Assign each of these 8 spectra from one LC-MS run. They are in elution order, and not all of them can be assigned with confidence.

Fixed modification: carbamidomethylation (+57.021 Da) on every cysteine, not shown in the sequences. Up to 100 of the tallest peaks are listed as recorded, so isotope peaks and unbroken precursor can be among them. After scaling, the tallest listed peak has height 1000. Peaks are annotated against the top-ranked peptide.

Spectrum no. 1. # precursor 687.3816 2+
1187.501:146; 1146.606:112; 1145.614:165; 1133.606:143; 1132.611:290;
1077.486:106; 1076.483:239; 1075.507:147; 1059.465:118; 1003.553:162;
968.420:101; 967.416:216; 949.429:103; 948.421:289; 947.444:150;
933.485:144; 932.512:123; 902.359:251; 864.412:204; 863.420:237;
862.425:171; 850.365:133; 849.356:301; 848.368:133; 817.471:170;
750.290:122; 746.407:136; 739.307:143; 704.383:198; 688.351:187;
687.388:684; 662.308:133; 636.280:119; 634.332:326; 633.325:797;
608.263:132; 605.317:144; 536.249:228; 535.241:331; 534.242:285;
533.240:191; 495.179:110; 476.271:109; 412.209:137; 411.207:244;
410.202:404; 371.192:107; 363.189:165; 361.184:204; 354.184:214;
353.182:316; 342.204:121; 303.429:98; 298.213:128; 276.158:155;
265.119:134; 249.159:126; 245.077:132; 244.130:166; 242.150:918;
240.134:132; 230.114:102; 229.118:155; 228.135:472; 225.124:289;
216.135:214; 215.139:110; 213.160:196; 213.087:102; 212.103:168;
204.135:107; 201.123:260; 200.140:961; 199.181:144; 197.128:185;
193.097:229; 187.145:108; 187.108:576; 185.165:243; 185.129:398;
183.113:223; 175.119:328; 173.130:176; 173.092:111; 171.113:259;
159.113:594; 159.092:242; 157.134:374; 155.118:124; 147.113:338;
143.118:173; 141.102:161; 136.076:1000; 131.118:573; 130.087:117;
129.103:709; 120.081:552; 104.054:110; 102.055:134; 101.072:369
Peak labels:
276.158,y_2+ +KE
363.189,y_3+ +S
476.271,y_4+ +I
605.317,y_5+ +E
704.383,y_6+ +V
817.471,y_7+ +I
1003.553,y_9+ +SV
1132.611,y_10+ +E
242.150,b_2+ +LQ
371.192,b_3+ +E
225.124,b_2-NH3+
353.182,b_3-H2O+
101.072,immonium Q
102.055,immonium E
1133.606,y_10+ isotope
Interpretation: LQESVIVEISKE
Certainty: 90%
Modifications: none | Calculated monoisotopic mass: 1372.7450 Da | Precursor neutral mass: 1372.749 Da

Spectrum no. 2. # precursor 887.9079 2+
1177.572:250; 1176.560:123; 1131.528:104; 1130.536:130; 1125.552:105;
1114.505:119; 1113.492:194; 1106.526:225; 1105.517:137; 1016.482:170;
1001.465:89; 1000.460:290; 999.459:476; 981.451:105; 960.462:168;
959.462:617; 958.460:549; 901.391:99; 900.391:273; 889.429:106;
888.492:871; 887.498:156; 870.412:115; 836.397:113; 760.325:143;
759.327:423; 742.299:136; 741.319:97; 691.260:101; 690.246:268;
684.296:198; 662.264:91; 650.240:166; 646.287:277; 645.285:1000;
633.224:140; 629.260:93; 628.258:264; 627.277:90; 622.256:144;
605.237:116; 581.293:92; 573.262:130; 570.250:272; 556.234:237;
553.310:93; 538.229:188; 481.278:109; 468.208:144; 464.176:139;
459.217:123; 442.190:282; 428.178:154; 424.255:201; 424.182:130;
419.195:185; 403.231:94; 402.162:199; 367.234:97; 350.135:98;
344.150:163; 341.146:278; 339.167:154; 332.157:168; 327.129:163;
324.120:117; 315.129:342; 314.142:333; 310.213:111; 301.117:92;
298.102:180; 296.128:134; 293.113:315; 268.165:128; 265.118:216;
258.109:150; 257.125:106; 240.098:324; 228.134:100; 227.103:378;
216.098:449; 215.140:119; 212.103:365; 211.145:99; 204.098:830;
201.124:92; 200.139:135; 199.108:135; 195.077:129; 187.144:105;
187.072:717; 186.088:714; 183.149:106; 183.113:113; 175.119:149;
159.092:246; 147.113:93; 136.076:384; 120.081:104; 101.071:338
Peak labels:
204.098,y_2+ +QG
332.157,y_3+ +Q
419.195,y_4+ +S
645.285,y_6+ +PE
759.327,y_7+ +N
1125.552,y_11+
293.113,b_2+ +YE
350.135,b_3+ +G
464.176,b_4+ +N
1016.482,b_9+
1130.536,b_10+ +N
186.088,y_2-H2O+
187.072,y_2-NH3+
315.129,y_3-NH3+
402.162,y_4-NH3+
627.277,y_6-H2O+
628.258,y_6-NH3+
741.319,y_7-H2O+
742.299,y_7-NH3+
633.224,b_5-NH3+
690.246,b_6-NH3+
900.391,b_8-NH3+
999.459,b_9-NH3+
1113.492,b_10-NH3+
265.118,a_2+
268.165,int GPL
301.117,int EGN
310.213,int PLV
341.146,int NPE
367.234,int GPLV
424.255,int PLVN
428.178,int NPES
570.250,int PESQQ
101.071,immonium Q
136.076,immonium Y
159.092,immonium W
629.260,y_6-NH3+ isotope
646.287,y_6+ isotope
760.325,y_7+ isotope
901.391,b_8-NH3+ isotope
1000.460,b_9-NH3+ isotope
1001.465,b_9-NH3+ 2nd isotope
Interpretation: YEGNWGPLVNPESQQG
Certainty: 99%
Modifications: none | Calculated monoisotopic mass: 1773.7958 Da | Precursor neutral mass: 1773.801 Da

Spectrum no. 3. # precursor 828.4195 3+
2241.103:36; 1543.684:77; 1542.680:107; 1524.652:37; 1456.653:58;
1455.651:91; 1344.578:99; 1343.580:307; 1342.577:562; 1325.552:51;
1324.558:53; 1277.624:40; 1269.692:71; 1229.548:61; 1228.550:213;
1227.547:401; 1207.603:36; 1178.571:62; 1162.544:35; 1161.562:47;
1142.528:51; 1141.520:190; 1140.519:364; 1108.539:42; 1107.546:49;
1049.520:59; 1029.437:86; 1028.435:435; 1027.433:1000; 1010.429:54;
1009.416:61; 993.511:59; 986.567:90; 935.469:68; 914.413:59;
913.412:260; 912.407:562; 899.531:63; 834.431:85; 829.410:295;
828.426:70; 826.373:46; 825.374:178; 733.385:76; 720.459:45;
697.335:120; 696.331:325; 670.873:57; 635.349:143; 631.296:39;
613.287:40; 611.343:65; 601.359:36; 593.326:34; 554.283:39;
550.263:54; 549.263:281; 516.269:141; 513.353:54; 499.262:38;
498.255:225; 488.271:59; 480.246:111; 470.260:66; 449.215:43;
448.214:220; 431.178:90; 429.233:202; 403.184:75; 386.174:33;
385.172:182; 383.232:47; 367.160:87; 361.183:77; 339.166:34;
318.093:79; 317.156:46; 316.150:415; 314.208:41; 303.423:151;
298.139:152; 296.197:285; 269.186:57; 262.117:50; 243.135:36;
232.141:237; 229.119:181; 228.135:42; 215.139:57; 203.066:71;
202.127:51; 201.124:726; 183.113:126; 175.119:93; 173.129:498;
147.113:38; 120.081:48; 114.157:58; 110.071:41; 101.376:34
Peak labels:
147.113,y_1+ +K
201.124,b_2+ +LS
314.208,b_3+ +I
429.233,b_4+ +D
631.296,b_6+ +DS
183.113,b_2-H2O+
296.197,b_3-H2O+
613.287,b_6-H2O+
173.129,a_2+
202.127,b_2+ isotope
Interpretation: LSIDDSDDEM[+15.9949]LSSVLKEKINSK isolated at M+1
Certainty: 35%
Precursor neutral mass: 2482.237 Da (M+1 peak)

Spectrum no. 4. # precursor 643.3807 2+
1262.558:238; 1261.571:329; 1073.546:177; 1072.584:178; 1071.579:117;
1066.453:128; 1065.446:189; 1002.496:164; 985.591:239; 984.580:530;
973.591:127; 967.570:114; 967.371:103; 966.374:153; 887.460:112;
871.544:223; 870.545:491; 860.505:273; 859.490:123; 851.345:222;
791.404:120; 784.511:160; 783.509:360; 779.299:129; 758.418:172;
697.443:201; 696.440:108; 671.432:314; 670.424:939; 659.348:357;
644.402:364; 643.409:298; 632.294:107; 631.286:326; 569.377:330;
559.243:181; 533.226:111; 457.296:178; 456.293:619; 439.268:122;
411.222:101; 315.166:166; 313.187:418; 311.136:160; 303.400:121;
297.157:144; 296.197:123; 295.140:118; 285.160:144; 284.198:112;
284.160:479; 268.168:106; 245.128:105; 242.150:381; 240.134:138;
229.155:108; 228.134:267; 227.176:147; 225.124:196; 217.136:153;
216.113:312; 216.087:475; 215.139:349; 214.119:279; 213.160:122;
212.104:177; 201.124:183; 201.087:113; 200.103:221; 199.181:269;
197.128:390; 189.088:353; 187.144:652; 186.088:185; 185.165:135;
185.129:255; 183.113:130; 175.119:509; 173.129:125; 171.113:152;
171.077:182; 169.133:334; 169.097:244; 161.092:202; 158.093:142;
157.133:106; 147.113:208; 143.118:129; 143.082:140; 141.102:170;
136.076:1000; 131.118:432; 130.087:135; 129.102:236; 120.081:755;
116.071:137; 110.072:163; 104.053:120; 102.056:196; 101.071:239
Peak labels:
175.119,y_1+ +R
456.293,y_4+ +PAL
569.377,y_5+ +L
670.424,y_6+ +T
783.509,y_7+ +L
870.545,y_8+ +S
984.580,y_9+ +N
189.088,b_2+ +ST
158.093,y_1-NH3+
439.268,y_4-NH3+
171.077,b_2-H2O+
284.160,b_3-H2O+
161.092,a_2+
297.157,int LNS-H2O
315.166,int LNS
457.296,y_4+ isotope
671.432,y_6+ isotope
784.511,y_7+ isotope
871.544,y_8+ isotope
985.591,y_9+ isotope
Interpretation: STLNSLTLPALR
Certainty: 99%
Modifications: none | Calculated monoisotopic mass: 1284.7402 Da | Precursor neutral mass: 1284.747 Da

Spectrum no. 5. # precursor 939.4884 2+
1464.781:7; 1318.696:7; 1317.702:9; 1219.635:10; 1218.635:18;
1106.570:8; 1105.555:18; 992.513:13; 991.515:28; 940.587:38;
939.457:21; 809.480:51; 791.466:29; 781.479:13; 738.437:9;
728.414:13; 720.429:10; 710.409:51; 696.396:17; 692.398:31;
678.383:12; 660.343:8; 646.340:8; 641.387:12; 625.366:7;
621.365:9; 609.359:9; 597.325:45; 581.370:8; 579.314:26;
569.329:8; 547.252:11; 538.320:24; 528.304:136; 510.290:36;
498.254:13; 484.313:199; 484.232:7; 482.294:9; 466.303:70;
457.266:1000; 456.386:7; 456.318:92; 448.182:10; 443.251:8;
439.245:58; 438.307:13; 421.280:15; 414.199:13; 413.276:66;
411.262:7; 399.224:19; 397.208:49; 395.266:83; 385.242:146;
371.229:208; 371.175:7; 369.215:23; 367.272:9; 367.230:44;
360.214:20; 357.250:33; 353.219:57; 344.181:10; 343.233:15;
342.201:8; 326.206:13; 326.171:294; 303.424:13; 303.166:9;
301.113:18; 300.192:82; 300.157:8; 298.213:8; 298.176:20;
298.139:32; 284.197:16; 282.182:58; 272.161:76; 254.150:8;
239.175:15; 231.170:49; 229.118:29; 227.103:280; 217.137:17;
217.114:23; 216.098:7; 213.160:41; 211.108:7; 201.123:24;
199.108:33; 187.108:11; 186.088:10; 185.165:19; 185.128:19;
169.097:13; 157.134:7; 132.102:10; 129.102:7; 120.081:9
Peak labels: -
Interpretation: none found
Precursor neutral mass: 1876.962 Da

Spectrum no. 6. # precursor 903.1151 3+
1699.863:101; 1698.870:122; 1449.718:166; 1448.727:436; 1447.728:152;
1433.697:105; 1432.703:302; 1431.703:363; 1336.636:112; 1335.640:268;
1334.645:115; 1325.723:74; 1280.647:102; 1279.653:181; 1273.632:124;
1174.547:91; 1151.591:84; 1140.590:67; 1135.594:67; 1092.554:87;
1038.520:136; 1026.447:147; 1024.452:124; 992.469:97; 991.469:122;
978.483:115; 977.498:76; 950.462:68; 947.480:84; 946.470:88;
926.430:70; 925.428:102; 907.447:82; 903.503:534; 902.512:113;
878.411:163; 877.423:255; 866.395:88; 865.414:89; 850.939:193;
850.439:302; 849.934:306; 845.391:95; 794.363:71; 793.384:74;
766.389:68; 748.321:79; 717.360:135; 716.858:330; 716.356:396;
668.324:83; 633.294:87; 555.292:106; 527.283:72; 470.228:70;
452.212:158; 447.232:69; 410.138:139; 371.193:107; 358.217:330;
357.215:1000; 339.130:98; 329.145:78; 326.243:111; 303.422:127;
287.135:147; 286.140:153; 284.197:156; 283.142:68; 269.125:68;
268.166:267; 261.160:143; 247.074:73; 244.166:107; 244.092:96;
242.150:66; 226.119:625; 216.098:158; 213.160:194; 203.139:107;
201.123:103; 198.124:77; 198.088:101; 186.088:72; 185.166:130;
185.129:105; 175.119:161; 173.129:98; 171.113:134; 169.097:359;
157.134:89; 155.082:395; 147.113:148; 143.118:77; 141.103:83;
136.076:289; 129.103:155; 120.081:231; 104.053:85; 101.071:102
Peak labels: -
Interpretation: unknown
Precursor neutral mass: 2706.323 Da

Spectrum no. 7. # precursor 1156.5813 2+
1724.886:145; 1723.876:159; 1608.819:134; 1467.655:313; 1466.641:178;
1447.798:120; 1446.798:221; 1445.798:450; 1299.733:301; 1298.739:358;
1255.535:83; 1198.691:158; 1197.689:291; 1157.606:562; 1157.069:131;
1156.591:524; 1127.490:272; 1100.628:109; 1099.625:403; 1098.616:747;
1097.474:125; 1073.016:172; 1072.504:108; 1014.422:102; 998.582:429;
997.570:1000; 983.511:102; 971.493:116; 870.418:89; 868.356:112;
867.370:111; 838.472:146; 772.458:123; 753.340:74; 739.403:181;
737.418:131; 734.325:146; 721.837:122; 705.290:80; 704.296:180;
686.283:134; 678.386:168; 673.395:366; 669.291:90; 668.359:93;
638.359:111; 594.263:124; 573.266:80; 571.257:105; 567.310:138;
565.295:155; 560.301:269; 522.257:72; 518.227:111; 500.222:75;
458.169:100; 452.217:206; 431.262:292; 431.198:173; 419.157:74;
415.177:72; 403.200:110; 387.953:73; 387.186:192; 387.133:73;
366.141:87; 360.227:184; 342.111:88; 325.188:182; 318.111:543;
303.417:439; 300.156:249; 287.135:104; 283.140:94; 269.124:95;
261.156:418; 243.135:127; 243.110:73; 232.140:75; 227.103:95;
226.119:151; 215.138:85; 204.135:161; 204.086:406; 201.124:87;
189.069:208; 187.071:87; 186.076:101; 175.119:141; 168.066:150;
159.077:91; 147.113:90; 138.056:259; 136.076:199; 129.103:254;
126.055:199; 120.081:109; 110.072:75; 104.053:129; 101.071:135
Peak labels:
147.113,y_1+ +K
204.135,y_2+ +G
261.156,y_3+ +G
360.227,y_4+ +V
431.262,y_5+ +A
560.301,y_6+ +E
673.395,y_7+ +L
772.458,y_8+ +V
997.570,y_10+ +PQ
1098.616,y_11+ +T
1197.689,y_12+ +V
1298.739,y_13+ +T
1445.798,y_14+ +F
1723.876,y_16+ +DY
318.111,b_3+ +M[+15.9949]GP[+15.9949]
431.198,b_4+ +L
518.227,b_5+ +S
704.296,b_7+ +AD
867.370,b_8+ +Y
1014.422,b_9+ +F
129.103,y_1-H2O+
500.222,b_5-H2O+
571.257,b_6-H2O+
686.283,b_7-H2O+
1097.474,b_10-H2O+
403.200,a_4+
159.077,int SA
187.071,int AD
201.124,int LS
215.138,int LE-CO
226.119,int PQ
243.135,int LE
300.156,int EAV
325.188,int PQV
387.186,int LSAD
101.071,immonium Q
104.053,immonium M
120.081,immonium F
136.076,immonium Y
1099.625,y_11+ isotope
1100.628,y_11+ 2nd isotope
1198.691,y_12+ isotope
1299.733,y_13+ isotope
1446.798,y_14+ isotope
1447.798,y_14+ 2nd isotope
1724.886,y_16+ isotope
Interpretation: M[+15.9949]GP[+15.9949]LSADYFTVTPQVLEAVGGK
Certainty: 75%
Precursor neutral mass: 2311.148 Da

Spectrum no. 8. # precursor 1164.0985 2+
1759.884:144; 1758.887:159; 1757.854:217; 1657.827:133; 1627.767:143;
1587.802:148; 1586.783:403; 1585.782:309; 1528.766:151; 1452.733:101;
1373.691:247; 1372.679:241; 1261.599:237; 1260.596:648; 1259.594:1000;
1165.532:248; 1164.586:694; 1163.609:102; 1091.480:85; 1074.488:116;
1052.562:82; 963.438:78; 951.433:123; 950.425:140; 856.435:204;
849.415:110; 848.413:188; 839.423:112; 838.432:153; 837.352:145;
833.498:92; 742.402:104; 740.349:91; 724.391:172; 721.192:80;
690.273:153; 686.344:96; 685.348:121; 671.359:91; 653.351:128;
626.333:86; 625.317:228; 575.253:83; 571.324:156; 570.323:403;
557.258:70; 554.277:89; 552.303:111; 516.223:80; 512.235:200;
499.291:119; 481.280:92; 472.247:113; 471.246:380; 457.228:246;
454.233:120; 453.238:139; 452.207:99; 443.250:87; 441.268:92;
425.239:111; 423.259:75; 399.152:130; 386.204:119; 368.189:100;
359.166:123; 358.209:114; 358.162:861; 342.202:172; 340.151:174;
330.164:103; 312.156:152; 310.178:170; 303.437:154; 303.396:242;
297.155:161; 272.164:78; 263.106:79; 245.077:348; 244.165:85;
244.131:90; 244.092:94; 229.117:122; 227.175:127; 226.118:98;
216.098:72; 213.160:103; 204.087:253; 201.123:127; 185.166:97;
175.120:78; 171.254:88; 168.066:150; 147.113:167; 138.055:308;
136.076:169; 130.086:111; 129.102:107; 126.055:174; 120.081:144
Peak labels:
147.113,y_1+ +K
310.178,y_2+ +Y
423.259,y_3+ +L
570.323,y_4+ +F
685.348,y_5+ +D
848.413,y_6+ +Y
963.438,y_7+ +D
1259.594,y_10+ +PAQ
1372.679,y_11+ +I
1528.766,y_13+ +GV
1585.782,y_14+ +G
245.077,b_2+ +ED
358.162,b_3+ +I
457.228,b_4+ +V
129.102,y_1-H2O+
130.086,y_1-NH3+
1074.488,y_8-NH3+
340.151,b_3-H2O+
330.164,a_3+
297.155,int PAQ
690.273,int PAQDYD
120.081,immonium F
136.076,immonium Y
359.166,b_3+ isotope
571.324,y_4+ isotope
849.415,y_6+ isotope
1260.596,y_10+ isotope
1261.599,y_10+ 2nd isotope
1373.691,y_11+ isotope
1586.783,y_14+ isotope
Interpretation: EDIVVIAGGVIPAQDYDFLYK isolated at M+2
Certainty: 90%
Modifications: none | Calculated monoisotopic mass: 2324.1940 Da | Precursor neutral mass: 2326.182 Da (M+2 peak)

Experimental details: Peptides were produced with trypsin as the protease. How were the ions fragmented? By HCD.